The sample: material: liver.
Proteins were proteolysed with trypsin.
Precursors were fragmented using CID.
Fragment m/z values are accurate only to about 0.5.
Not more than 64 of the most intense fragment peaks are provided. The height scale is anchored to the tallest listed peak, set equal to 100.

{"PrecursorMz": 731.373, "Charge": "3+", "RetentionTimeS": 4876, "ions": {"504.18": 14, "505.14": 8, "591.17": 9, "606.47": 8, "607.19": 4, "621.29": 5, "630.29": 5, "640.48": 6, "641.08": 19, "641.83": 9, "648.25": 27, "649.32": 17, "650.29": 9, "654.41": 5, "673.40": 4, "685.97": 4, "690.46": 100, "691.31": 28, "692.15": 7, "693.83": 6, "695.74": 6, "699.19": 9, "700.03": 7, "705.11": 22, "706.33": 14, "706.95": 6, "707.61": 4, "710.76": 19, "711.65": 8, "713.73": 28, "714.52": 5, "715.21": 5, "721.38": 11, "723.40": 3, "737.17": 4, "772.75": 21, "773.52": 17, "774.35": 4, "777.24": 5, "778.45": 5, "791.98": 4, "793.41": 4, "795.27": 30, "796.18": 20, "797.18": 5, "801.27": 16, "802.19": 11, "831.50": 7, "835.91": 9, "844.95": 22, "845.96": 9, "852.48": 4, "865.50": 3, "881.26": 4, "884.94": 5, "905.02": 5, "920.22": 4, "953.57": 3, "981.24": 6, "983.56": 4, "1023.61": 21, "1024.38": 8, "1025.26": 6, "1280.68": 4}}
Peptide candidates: {"[+57.0215]-AVIGDHGDEIFSVFGSPFLK": 0.35}
Precursor neutral mass: 2191.097 Da
Labelled peaks:
  504.18 y4
  591.17 y5 +S
  648.25 y6 +G
  795.27 y7 +F
  621.29 y11²⁺
  685.97 y12²⁺ +E
  606.47 b11²⁺
  699.19 b13²⁺ +SV
  772.75 b14²⁺ +F
  801.27 b15²⁺ +G
  844.95 b16²⁺ +S
  630.29 y6-H2O
  777.24 y7-H2O
  690.46 b13-H2O²⁺
  835.91 b16-H2O²⁺
  1023.61 b19²⁺ or y19-H2O²⁺
  796.18 y7 M+1